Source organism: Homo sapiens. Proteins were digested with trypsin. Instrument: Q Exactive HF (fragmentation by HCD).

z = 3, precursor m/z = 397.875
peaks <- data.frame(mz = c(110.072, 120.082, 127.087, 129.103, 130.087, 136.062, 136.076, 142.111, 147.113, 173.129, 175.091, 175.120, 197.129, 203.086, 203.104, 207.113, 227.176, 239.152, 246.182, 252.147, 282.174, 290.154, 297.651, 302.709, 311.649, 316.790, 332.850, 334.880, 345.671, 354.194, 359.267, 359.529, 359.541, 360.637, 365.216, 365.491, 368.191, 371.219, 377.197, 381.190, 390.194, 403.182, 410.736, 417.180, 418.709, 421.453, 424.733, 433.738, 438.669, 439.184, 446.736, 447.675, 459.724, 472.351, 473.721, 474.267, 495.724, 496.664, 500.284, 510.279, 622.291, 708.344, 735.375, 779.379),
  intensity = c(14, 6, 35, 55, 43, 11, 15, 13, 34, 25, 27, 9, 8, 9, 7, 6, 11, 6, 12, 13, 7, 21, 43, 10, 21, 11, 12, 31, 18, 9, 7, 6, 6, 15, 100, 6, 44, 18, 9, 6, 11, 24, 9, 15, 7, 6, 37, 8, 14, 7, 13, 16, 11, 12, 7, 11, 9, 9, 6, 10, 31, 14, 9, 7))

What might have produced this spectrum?
VRC(cam)S(ph)HLLVK
Match confidence: 0.98

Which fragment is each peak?
ion	m/z
y1	147.113
y2	246.182
y3	359.267
y4	472.351
b5++	360.637
b6++	417.180
b7++	473.721
y1-H2O	129.103
y1-NH3	130.087
y7-H2O++	459.724
b2-NH3	239.152
b5-H3PO4	622.291
b5-H3PO4++	311.649
b6-H3PO4	735.375
b6-H3PO4++	368.191
b7-H3PO4++	424.733
b8-H3PO4++	474.267
precursor-H3PO4+++	365.216
internal-LL	227.176
Imm-H	110.072

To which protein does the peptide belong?
Peptidyl-prolyl cis-trans isomerase NIMA-interacting 1 (PIN1, Q13526), residues 55 to 63.

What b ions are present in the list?
b5, b6 and b7.

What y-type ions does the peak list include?
y1, y2, y3 and y4.

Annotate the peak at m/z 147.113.
At m/z 147.113 the ion is y1, which denotes the last residue (K), charge 1+.